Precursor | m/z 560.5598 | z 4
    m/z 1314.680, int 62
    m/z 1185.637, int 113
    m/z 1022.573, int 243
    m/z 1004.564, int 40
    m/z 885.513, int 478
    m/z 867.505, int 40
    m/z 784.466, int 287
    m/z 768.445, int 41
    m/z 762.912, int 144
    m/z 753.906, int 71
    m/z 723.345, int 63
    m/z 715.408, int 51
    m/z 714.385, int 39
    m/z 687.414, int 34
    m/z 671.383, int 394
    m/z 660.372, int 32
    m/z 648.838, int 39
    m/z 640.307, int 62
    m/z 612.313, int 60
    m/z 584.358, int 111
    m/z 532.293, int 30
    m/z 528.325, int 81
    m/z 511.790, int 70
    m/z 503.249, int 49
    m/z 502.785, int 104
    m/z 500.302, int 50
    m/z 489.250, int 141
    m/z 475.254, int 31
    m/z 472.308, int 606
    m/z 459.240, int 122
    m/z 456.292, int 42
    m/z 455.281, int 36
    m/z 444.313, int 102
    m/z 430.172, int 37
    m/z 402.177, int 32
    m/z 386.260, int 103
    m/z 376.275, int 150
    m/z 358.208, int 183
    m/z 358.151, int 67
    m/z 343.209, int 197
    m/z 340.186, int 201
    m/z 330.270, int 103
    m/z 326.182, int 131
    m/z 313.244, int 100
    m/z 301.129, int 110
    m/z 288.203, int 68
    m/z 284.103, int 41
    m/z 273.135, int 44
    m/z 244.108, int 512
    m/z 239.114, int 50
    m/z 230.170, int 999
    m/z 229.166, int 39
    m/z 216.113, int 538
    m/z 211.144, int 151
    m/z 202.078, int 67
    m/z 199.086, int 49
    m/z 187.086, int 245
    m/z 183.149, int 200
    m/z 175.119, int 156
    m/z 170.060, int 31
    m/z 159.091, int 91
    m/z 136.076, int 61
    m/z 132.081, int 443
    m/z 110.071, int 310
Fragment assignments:
110.07  H immonium
136.08  Y immonium
159.09  W immonium
175.12  y1
183.15  int(PL-CO)
211.14  int(PL)
216.11  a2
230.17  whole tag
239.11  int(HT)
244.11  b2
273.14  int(WN-CO)
301.13  int(WN)
326.18  y3-NH3
340.19  int(PLE)
343.21  y3
358.15  b3
358.21  b4 2+
402.18  int(YHT)
430.17  int(EYH)
444.31  int(NK(tmt)-CO)
456.29  y4
472.31  int(NK(tmt))
502.79  y10-H2O 2+
503.25  int(PLEY)
511.79  y10 2+
640.31  int(PLEYH)
648.84  y12-H2O 2+
671.38  y7
687.41  a4
714.39  y13 2+
715.41  b4
753.91  y14-H2O 2+
762.91  y14 2+
784.47  y8
867.51  y9-H2O
885.51  y9
1004.56  y10-H2O
1022.57  y10
1185.64  y11
1314.68  y12
Likeliest peptide: GWNK(tmt)PLEYHTISGALPAR (0.98)
Modifications: a TMT 6/10/11-plex tag on K4
Elemental formula: C100[13C]4H160N27[15N]O27
Calculated mass: 2238.2112 Da
Error: -0.5 ppm
Bonds covered: 13 of 17
Neutral mass: 2238.210 Da

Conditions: The sample derives from Chryseobacterium sp. P567. The sample: strain: WX1; material: cells; time: 24 h; medium: doxycycline degradation medium. Digest: trypsin. The measurements used Orbitrap Exploris 480 as the mass spectrometer and HCD for fragmentation.